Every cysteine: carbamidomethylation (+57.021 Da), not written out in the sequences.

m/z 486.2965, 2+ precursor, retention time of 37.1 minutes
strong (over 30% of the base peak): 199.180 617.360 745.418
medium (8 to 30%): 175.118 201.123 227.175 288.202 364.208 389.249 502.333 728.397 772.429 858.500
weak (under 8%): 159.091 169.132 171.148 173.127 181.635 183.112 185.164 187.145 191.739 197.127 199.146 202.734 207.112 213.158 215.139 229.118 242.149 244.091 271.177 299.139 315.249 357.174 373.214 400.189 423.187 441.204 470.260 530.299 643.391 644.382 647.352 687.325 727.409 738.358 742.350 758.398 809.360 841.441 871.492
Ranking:
#1 LLQDLTIR - 0.50
#2 LLQDITLR - 0.50
The sequence fits with Ile and with Leu.
Fragment assignments (top candidate):
| m/z | ion |
|---|---|
| 175.118 | y1 |
| 288.202 | y2 |
| 389.249 | y3 |
| 502.333 | y4 |
| 617.360 | y5 |
| 745.418 | y6 |
| 373.214 | y6++ |
| 858.500 | y7 |
| 227.175 | b2 |
| 470.260 | b4 |
| 271.177 | y2-NH3 |
| 727.409 | y6-H2O |
| 728.397 | y6-NH3 |
| 364.208 | y6-H2O++ |
| 199.180 | a2 |
| 187.145 | int(LT-CO) |
| 197.127 | int(LT-H2O) |
| 201.123 | int(DL-CO) |
| 215.139 | int(LT) |
| 229.118 | int(DL) |
| 242.149 | int(LQ) |
| 244.091 | int(QD) |
| 357.174 | int(LQD) |

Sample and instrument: Sample species: Saccharomyces cerevisiae. The sample: strain: BY4741; material: isolated vacuoles; genotype: vps35 deletion; time: stationary phase. Proteins were proteolysed with trypsin. Run on Orbitrap Eclipse, fragmented with HCD.